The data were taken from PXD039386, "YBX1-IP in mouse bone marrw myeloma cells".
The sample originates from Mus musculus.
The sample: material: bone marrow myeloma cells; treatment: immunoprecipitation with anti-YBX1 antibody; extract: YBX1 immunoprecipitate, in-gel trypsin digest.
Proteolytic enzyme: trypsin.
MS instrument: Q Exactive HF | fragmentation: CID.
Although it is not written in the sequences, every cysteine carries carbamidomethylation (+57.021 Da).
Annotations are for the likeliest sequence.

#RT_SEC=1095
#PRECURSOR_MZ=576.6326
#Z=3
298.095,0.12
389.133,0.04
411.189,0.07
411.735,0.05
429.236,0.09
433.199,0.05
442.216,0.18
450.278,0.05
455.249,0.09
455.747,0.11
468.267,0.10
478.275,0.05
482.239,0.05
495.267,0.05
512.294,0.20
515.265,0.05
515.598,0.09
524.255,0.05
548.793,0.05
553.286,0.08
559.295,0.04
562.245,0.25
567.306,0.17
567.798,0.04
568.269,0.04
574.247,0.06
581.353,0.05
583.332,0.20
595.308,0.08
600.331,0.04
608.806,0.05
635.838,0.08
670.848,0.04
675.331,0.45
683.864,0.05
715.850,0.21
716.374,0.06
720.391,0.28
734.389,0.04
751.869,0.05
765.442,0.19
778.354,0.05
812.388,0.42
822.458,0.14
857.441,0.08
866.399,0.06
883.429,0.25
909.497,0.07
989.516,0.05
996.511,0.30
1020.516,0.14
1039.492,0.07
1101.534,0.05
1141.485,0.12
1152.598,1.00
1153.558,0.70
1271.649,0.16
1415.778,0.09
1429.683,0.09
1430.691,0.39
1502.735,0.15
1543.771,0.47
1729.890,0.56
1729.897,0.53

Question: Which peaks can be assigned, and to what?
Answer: 512.294: y4; 583.332: y5; 720.391: y6; 857.441: y7; 429.236: y7^2+; 1020.516: y8; 567.306: y9^2+; 635.838: y10^2+; 1430.691: y11; 715.850: y11^2+; 1543.771: y12; 515.265: y12^3+; 595.308: b5; 608.806: b10^2+; 495.267: y4-NH3; 574.247: CHIY internal; 515.598: y12^3+ isotope

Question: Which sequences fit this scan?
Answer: AILCHIYHHALHSR (very high, 99%)